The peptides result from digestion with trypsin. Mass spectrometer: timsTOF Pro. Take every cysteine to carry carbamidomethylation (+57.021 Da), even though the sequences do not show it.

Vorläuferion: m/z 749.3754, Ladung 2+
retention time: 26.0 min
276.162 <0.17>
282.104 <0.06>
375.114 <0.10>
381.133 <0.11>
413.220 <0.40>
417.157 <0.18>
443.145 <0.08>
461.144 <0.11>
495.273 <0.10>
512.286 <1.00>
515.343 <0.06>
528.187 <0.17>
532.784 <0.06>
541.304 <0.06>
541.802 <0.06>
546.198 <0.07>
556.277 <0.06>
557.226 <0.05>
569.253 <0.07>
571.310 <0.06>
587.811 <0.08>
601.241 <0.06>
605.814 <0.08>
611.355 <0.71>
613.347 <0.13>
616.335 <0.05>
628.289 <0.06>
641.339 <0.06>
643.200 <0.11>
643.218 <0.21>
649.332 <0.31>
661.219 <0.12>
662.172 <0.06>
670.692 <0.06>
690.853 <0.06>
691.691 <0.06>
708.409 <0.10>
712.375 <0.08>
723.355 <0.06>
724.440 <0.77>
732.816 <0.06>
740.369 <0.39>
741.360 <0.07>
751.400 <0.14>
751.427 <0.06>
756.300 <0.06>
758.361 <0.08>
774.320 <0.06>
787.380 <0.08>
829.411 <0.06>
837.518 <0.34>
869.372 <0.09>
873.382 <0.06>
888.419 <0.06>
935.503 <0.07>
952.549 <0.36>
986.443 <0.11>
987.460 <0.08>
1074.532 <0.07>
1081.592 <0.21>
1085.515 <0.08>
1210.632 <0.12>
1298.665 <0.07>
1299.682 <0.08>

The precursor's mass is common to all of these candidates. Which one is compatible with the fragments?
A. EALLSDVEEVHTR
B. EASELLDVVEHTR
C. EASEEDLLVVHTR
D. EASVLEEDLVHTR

Option C, EASEEDLLVVHTR.

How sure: 0.99
Assignments: 276.162: y2, 413.220: y3, 417.157: b4, 461.144: internal SEED, 512.286: y4, 528.187: b5-H2O, 532.784: y9-NH3²⁺, 541.304: y9²⁺, 541.802: y9²⁺+i, 546.198: b5, 605.814: y10²⁺, 611.355: y5, 643.218: b6-H2O, 649.332: y11²⁺, 661.219: b6, 724.440: y6, 740.369: parent-H2O²⁺, 756.300: b7-H2O, 774.320: b7, 837.518: y7, 869.372: b8-H2O, 935.503: y8-NH3, 952.549: y8, 986.443: b9, 1081.592: y9, 1085.515: b10, 1210.632: y10